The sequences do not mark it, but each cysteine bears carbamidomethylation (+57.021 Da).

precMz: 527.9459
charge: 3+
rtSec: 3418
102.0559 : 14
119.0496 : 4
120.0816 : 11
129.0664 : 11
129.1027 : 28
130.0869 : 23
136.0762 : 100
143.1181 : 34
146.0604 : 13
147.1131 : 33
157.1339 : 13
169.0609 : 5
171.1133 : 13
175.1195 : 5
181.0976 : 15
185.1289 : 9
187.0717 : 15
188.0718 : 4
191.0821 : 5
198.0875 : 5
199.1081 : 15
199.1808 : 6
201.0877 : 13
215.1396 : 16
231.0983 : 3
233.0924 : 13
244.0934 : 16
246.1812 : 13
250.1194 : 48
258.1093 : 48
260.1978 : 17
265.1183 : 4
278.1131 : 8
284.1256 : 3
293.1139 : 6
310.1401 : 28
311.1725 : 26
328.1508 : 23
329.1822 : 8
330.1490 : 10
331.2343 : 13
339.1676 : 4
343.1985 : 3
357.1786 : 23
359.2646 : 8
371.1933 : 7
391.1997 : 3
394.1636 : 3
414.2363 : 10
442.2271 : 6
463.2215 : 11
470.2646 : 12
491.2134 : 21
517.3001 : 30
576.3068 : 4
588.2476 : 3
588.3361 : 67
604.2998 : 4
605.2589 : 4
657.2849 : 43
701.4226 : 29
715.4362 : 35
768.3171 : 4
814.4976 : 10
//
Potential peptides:
1. NYPTEYLIAGEAIK (confidence 99%)
Modifications: none; Formula: C73H112N16O23; Monoisotopic mass: 1580.8086 Da; Share of listed intensity explained: 54%; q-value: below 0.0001; Precursor neutral mass: 1580.816 Da
Peak labels: 136.0762 -> immonium Y; 588.3361 -> y6+; 258.1093 -> int AGE; 250.1194 -> a2+; 147.1131 -> y1+; 517.3001 -> y5+; 701.4226 -> y7+; 129.1027 -> y1-H2O+; 310.1401 -> int PTE-H2O; 130.0869 -> y1-NH3+; 328.1508 -> int PTE; 491.2134 -> int YPTE; 260.1978 -> y2+; 102.0559 -> immonium E; 331.2343 -> y3+; 814.4976 -> y8+; 278.1131 -> b2+; 371.1933 -> int IAGE; 768.3171 -> b6+; 605.2589 -> b5+; 604.2998 -> int PTEYL; 394.1636 -> int TEY

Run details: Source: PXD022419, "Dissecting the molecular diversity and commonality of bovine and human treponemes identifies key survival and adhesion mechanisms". Sample conditions: material: cell pellet. Protease used: trypsin. Run on Q Exactive.